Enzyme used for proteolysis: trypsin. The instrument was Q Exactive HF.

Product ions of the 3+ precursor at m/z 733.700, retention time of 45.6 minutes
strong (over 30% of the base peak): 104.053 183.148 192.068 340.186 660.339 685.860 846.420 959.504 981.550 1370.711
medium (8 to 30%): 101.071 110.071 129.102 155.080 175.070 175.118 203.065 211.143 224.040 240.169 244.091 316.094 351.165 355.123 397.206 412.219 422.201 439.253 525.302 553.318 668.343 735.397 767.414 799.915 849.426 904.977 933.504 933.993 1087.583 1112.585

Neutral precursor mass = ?
With 1.00728 as the proton mass, (m/z − 1.00728) × 3 = 2198.078 Da.

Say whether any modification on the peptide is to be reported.
No.

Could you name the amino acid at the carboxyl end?
The residue is arginine (R).

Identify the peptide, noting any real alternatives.
DSMGPIEVPADKLWGAQTQR (0.99)

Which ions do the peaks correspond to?
101.07 [Q immonium], 104.05 [M immonium], 155.08 [internal-GP], 175.07 [a2], 175.12 [y1], 183.15 [internal-PI-CO], 203.07 [b2], 211.14 [internal-PI], 316.09 [b3-H2O], 340.19 [internal-PIE], 397.21 [internal-GPIE], 412.22 [internal-PADK], 439.25 [internal-PIEV], 525.30 [internal-PADKL], 660.34 [y6], 685.86 [y12 2+], 735.40 [y13 2+], 799.92 [y14 2+], 846.42 [y7], 904.98 [y16 2+], 933.50 [y17 2+], 959.50 [y8], 1087.58 [y9], 1370.71 [y12]
Probable co-eluting peptide: QDAGMFDVSHMTIVDLHGAR, charge 3, m/z 734.01; its peaks: 244.09 [b2], 553.32 [y5], 668.34 [y6], 767.41 [y7], 1112.59 [y10]